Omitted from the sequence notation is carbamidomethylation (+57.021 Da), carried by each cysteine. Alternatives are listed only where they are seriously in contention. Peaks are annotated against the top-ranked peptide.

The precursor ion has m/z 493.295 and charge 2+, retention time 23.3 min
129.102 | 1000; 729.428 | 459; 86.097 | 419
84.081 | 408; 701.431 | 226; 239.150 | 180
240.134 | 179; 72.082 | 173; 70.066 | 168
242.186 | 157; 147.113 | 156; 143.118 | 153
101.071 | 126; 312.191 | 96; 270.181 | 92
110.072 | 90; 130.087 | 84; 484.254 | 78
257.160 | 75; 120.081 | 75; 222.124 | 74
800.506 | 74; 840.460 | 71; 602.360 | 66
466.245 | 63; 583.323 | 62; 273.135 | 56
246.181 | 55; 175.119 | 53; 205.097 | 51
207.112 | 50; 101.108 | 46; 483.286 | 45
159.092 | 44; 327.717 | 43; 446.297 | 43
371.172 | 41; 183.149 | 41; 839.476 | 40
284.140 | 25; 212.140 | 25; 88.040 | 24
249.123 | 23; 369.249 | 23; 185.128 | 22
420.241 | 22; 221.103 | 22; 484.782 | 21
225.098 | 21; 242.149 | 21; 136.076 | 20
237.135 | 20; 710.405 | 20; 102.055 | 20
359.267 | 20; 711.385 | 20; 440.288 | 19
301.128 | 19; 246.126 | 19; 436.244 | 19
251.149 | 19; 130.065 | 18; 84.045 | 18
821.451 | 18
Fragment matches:
y1	147.113
y2	246.181
y3	359.267
y4	446.297
y6	729.428
b2	257.160
b7	839.476
b7^2	420.241
y1-H2O	129.102
y1-NH3	130.087
y7-NH3	840.460
b2-H2O	239.150
b2-NH3	240.134
a1	101.108
parent-NH3^2	484.782
internal PWS	371.172
internal PWSL	484.254
internal PWSLV	583.323
P immonium	70.066
V immonium	72.082
Q-NH3 immonium	84.045
K-NH3 immonium	84.081
L/I immonium	86.097
Q immonium	101.071
W immonium	159.092
What it could be: {"KQPWSLVK": 0.98}
Mods: none | Molecular formula: C47H76N12O11 | Theoretical neutral mass: 984.5757 Da | Cleavages seen: 5 of 7

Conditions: The sample was sourced from Homo sapiens. Sample conditions: run type: fraction series; strain: MHCC97H; material: cells; health: hepatocellular carcinoma; method: Q Exactive, data-dependent LC-MS/MS; fraction: fraction 13. Precursors were fragmented using HCD.